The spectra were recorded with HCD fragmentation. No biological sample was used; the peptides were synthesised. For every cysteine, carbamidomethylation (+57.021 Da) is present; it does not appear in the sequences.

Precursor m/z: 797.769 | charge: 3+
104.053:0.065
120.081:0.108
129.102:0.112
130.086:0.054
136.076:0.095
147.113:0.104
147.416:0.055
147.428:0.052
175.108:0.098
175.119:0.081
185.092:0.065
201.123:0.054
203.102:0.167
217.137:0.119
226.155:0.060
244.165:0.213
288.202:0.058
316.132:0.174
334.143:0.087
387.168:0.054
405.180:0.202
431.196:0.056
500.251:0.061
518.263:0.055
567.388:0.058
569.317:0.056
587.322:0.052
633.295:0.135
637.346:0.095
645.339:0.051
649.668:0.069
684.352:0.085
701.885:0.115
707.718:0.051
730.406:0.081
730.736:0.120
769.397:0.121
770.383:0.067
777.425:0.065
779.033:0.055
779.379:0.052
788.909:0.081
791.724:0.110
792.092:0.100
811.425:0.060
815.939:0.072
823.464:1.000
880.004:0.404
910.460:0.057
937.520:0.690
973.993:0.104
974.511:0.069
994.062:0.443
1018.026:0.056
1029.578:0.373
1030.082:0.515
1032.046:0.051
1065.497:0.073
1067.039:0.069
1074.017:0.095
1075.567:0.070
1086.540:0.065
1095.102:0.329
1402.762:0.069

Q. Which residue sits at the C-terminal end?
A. K, that is, lysine.

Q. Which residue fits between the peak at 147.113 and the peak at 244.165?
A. Gap 97.052: proline (P), residue mass 97.053.

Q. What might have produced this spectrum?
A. {"TTMALDLPSSHLQCRIPLLPK": "99%"}

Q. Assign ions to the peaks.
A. 104.05 [imm. M]; 129.10 [y1-H2O]; 130.09 [y1-NH3]; 147.11 [y1]; 175.11 [a2]; 185.09 [b2-H2O]; 203.10 [b2]; 226.16 [y2-H2O]; 244.17 [y2]; 316.13 [b3-H2O]; 334.14 [b3]; 387.17 [b4-H2O]; 405.18 [b4]; 431.20 [internal-MALD]; 500.25 [b5-H2O]; 518.26 [b5]; 567.39 [y5]; 633.30 [b6]; 730.41 [y19 3+]; 730.74 [y19 3+ 13C]; 792.09 [parent-NH3 3+]; 823.46 [y14 2+]; 880.00 [y15 2+]; 937.52 [y16 2+]; 994.06 [y17 2+]; 1018.03 [b18 2+]; 1029.58 [y18 2+]; 1030.08 [y18 2+ 13C]; 1095.10 [y19 2+]